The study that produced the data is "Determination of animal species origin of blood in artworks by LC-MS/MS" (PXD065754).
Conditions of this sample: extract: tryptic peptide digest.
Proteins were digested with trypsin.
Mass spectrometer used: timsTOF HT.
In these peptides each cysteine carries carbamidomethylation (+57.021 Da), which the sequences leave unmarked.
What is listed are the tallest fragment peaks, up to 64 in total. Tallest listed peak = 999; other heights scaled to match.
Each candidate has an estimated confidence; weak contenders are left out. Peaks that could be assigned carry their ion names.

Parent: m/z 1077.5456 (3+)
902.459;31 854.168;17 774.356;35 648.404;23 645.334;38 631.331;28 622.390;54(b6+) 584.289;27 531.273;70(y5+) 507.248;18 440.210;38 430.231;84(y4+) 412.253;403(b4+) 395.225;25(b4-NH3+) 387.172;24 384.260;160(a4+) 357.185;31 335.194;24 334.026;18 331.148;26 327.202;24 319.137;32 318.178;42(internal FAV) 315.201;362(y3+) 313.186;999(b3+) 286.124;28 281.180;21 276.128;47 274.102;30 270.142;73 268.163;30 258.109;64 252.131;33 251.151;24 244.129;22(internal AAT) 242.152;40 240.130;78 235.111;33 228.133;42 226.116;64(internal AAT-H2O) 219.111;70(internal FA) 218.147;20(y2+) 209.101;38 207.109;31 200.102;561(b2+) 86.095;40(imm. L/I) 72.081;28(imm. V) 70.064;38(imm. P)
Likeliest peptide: AQLVPLPPSTYVEFAVAATDCVAAEVTDPAK
How sure: 0.90
Chemical formula: C145H228N34O47S
Theoretical neutral mass: 3229.6217 Da
Intensity explained: 74%
Bond coverage: 8 of 30
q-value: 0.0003
Protein match: Alpha-2-HS-glycoprotein (AHSG, A0ABI7YYG7)
Protein's organism: Felis catus
Neutral mass: 3229.615 Da